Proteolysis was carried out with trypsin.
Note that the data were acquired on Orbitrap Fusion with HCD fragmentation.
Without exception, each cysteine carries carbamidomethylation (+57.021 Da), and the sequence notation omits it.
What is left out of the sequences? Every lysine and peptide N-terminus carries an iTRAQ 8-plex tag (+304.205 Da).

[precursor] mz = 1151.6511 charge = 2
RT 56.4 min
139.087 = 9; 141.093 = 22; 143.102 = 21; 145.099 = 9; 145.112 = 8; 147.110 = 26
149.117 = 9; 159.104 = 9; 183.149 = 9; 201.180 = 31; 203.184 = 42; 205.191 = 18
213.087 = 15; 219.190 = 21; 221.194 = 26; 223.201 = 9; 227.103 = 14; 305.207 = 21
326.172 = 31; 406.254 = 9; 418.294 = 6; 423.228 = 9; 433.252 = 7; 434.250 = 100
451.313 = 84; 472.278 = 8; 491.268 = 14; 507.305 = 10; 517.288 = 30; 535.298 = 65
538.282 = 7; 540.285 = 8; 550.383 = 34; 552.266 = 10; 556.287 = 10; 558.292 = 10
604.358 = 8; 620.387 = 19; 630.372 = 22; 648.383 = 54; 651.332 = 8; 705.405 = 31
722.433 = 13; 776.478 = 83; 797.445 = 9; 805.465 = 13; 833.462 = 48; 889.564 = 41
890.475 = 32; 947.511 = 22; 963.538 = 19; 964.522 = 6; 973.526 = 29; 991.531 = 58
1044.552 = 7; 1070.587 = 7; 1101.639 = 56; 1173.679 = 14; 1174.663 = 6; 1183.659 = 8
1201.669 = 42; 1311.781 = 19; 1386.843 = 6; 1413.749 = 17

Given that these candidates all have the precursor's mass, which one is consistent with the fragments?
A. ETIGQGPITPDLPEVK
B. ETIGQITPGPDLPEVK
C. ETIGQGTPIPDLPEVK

Chosen: C (ETIGQGTPIPDLPEVK). Matched b and y fragment ions: 13 for A, 12 for B and 15 for C.

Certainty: very strong
Ions assigned: 213.087 PD internal, 227.103 PE internal, 326.172 IPD internal, 406.254 a1, 434.250 b1, 451.313 y1, 507.305 a2, 517.288 b2-H2O, 535.298 b2, 550.383 y2, 552.266 PDLPE internal, 620.387 a3, 630.372 b3-H2O, 648.383 b3, 651.332 PDLPEV internal, 705.405 b4, 776.478 y4, 805.465 a5, 833.462 b5, 889.564 y5, 890.475 b6, 963.538 a7, 973.526 b7-H2O, 991.531 b7, 1070.587 b8-H2O, 1101.639 y7, 1173.679 a9, 1183.659 b9-H2O, 1201.669 b9, 1311.781 y9, 1413.749 b11